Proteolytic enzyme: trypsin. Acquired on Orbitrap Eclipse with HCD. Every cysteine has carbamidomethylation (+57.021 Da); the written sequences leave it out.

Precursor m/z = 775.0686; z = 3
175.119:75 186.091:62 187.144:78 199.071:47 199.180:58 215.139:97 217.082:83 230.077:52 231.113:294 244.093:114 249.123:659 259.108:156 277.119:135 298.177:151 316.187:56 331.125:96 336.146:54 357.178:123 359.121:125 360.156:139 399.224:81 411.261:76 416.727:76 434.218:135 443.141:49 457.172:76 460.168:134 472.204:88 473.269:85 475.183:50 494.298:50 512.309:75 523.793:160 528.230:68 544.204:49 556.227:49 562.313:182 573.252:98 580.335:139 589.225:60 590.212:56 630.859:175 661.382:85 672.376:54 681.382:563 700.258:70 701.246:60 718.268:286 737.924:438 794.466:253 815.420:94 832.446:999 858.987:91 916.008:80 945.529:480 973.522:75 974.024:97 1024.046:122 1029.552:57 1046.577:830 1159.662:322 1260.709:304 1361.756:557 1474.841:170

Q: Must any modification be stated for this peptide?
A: None.

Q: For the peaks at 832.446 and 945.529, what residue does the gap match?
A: The gap comes to 113.083. The residue that fits is leucine or isoleucine (L/I), residue mass 113.084.

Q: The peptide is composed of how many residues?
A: The peptide is 20 residues long.

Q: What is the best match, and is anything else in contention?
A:
- EFTDNELITTLTIGNVKCVR (0.99)

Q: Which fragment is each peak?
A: y1 at 175.119, int IT-CO at 187.144, int TD-H2O at 199.071, int IT at 215.139, int TD at 217.082, int DN at 230.077, int NE at 244.093, a2 at 249.123, b2-H2O at 259.108, b2 at 277.119, int ITT-H2O at 298.177, int ITT at 316.187, int TDN at 331.125, int NEL at 357.178, int DNE at 359.121, b3-H2O at 360.156, y7++ at 416.727, y3 at 434.218, int TDNE at 460.168, int DNEL at 472.204, y8++ at 473.269, b4-H2O at 475.183, y9++ at 523.793, y4 at 562.313, y10++ at 580.335, b5-H2O at 589.225, b5-NH3 at 590.212, y11++ at 630.859, y5 at 661.382, y12-H2O++ at 672.376, y12++ at 681.382, b6-H2O at 718.268, y13++ at 737.924, y14++ at 794.466, y7-NH3 at 815.420, y7 at 832.446, y15++ at 858.987, y16++ at 916.008, y8 at 945.529, y17++ at 973.522, y17++ iso1 at 974.024, y18++ at 1024.046, y9-NH3 at 1029.552, y9 at 1046.577, y10 at 1159.662, y11 at 1260.709, y12 at 1361.756, y13 at 1474.841